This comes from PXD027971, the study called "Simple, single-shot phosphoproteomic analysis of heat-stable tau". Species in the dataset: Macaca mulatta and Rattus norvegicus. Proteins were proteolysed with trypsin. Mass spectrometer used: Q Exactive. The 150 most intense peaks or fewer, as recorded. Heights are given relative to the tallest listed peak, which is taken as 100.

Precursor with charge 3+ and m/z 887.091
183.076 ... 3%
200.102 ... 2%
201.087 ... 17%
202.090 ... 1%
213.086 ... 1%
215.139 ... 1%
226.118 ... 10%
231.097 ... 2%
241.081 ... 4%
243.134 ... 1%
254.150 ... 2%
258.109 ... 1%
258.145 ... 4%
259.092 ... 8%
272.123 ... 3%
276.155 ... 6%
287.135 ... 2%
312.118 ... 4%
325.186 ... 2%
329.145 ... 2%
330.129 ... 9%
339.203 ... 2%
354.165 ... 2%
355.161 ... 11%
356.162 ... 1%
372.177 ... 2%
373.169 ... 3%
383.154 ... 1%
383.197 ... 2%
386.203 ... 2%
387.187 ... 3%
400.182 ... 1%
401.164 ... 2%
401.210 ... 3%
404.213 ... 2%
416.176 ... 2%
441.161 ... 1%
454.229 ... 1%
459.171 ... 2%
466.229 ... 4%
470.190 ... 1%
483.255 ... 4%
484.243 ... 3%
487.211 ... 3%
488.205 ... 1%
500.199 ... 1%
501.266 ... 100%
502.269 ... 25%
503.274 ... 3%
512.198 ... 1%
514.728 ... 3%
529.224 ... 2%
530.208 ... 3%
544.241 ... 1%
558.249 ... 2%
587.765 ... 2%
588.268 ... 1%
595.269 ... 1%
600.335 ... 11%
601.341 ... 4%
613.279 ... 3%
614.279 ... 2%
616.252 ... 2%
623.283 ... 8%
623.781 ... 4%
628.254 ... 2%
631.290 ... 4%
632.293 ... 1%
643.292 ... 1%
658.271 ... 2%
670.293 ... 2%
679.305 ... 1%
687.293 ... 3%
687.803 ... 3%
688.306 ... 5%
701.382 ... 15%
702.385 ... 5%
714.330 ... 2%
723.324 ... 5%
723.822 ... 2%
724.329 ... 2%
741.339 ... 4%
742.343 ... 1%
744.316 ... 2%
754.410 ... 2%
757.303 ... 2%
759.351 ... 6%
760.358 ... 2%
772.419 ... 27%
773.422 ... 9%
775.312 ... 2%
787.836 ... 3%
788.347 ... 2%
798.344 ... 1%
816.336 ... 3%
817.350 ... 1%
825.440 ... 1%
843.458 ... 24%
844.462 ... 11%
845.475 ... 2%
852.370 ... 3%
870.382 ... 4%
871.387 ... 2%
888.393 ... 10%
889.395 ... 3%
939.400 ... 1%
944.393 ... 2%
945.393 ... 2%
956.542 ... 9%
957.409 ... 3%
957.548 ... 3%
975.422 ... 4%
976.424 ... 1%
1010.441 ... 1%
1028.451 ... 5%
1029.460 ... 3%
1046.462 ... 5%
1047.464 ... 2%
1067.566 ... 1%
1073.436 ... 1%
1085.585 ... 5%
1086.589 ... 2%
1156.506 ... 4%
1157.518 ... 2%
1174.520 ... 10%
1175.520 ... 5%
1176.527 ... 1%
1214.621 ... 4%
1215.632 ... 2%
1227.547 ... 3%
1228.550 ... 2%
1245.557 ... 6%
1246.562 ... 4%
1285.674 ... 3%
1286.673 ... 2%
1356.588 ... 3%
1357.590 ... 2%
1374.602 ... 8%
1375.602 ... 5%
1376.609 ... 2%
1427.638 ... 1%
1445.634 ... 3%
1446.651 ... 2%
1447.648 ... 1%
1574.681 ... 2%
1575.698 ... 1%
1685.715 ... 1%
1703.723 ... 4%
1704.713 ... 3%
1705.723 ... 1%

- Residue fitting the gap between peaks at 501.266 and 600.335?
  Difference 99.069, in line with valine (V) (residue mass 99.068).

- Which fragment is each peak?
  [(276.155, "y2 +EK"), (404.213, "y3 +Q"), (501.266, "y4 +P"), (600.335, "y5 +V"), (701.382, "y6 +T"), (772.419, "y7 +A"), (843.458, "y8 +A"), (956.542, "y9 +L"), (1085.585, "y10 +E"), (1214.621, "y11 +E"), (1285.674, "y12 +A"), (631.290, "b6"), (759.351, "b8 +GA"), (975.422, "b10 +ES"), (1046.462, "b11 +A"), (1174.520, "b12 +Q"), (1245.557, "b13 +A"), (1374.602, "b14 +E"), (1445.634, "b15 +A"), (1574.681, "b16 +E"), (1703.723, "b17 +E"), (258.145, "y2-H2O"), (386.203, "y3-H2O"), (387.187, "y3-NH3"), (483.255, "y4-H2O"), (754.410, "y7-H2O"), (825.440, "y8-H2O"), (1067.566, "y10-H2O"), (254.150, "b3-H2O"), (484.243, "b5-H2O"), (613.279, "b6-H2O"), (741.339, "b8-H2O"), (870.382, "b9-H2O"), (957.409, "b10-H2O"), (1028.451, "b11-H2O"), (1156.506, "b12-H2O"), (1227.547, "b13-H2O"), (1356.588, "b14-H2O"), (1427.638, "b15-H2O"), (1685.715, "b17-H2O"), (183.076, "internal AE-H2O"), (200.102, "internal AQ"), (201.087, "internal AE"), (213.086, "internal TE-H2O"), (215.139, "internal EL-CO"), (226.118, "internal PQ"), (231.097, "internal TE"), (241.081, "internal EE-H2O"), (243.134, "internal EL"), (258.109, "internal QE"), (259.092, "internal EE"), (272.123, "internal AEA"), (287.135, "internal SAQ"), (312.118, "internal EAE-H2O"), (325.186, "internal VPQ"), (329.145, "internal QAE"), (330.129, "internal EAE"), (354.165, "internal EEL-H2O"), (355.161, "internal PQE"), (372.177, "internal EEL"), (400.182, "internal AQAE"), (401.164, "internal AEAE"), (416.176, "internal ESAQ"), (454.229, "internal VPQE"), (459.171, "internal EAEE"), (202.090, "internal AE isotope"), (356.162, "internal PQE isotope"), (502.269, "y4 isotope"), (503.274, "y4 2nd isotope"), (601.341, "y5 isotope"), (614.279, "b6-H2O isotope"), (632.293, "b6 isotope"), (702.385, "y6 isotope"), (742.343, "b8-H2O isotope"), (760.358, "b8 isotope"), (773.422, "y7 isotope"), (844.462, "y8 isotope"), (871.387, "b9-H2O isotope"), (957.548, "y9 isotope"), (976.424, "b10 isotope"), (1029.460, "b11-H2O isotope"), (1047.464, "b11 isotope"), (1086.589, "y10 isotope"), (1157.518, "b12-H2O isotope"), (1175.520, "b12 isotope"), (1176.527, "b12 2nd isotope"), (1215.632, "y11 isotope"), (1228.550, "b13-H2O isotope"), (1246.562, "b13 isotope"), (1286.673, "y12 isotope"), (1357.590, "b14-H2O isotope"), (1375.602, "b14 isotope"), (1376.609, "b14 2nd isotope"), (1575.698, "b16 isotope"), (1704.713, "b17 isotope"), (1705.723, "b17 2nd isotope")]

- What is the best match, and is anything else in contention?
  IGTETEGAESAQAEAEELAATVPQEK
Confidence: high, 99%

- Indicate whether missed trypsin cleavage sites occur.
  Missed sites: 0.

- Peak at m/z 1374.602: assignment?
  You are looking at b14 at m/z 1374.602, which corresponds to the first 14 residues (IGTETEGAESAQAE), charge 1+.

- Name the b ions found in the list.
  b6, b8, b10, b11, b12, b13, b14, b15, b16 and b17.

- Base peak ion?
  Identity of m/z 501.266: y4 - the last 4 residues (PQEK), charge 1+.